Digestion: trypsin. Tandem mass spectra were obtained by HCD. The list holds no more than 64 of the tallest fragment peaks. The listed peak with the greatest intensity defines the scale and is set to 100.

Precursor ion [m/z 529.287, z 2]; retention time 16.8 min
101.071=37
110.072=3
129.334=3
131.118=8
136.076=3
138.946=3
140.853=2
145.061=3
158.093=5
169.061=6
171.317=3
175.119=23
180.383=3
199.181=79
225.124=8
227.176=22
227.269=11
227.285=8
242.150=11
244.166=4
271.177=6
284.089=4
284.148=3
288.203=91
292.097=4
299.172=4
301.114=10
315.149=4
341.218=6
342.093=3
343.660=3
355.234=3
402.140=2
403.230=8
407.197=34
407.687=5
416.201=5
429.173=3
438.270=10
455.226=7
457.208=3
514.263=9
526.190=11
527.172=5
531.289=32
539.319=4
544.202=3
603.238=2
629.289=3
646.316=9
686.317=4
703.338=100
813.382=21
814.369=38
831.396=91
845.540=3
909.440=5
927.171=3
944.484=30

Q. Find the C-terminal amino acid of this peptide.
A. R = arginine.

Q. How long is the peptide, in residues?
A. A total of 9 residues.

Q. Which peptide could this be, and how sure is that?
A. ILQGDQDLR (99%)

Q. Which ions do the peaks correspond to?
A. 703.338 [y6] | 288.203 [y2] | 831.396 [y7] | 199.181 [a2] | 814.369 [y7-NH3] | 101.071 [Imm-Q] | 407.197 [y7-H2O 2+] | 531.289 [y4] | 944.484 [y8] | 175.119 [y1] | 227.176 [b2] | 813.382 [y7-H2O] | 242.150 [int LQ] | 301.114 [int QGD] | 514.263 [y4-NH3] | 646.316 [y5] | 403.230 [y3] | 271.177 [y2-NH3] | 407.687 [y7-NH3 2+] | 416.201 [y7 2+] | 158.093 [y1-NH3] | 686.317 [y6-NH3] | 315.149 [y5-NH3 2+] | 299.172 [int LQG] | 355.234 [b3] | 429.173 [int QGDQ] | 343.660 [y6-NH3 2+] | 629.289 [y5-NH3]

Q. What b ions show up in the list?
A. b2 and b3.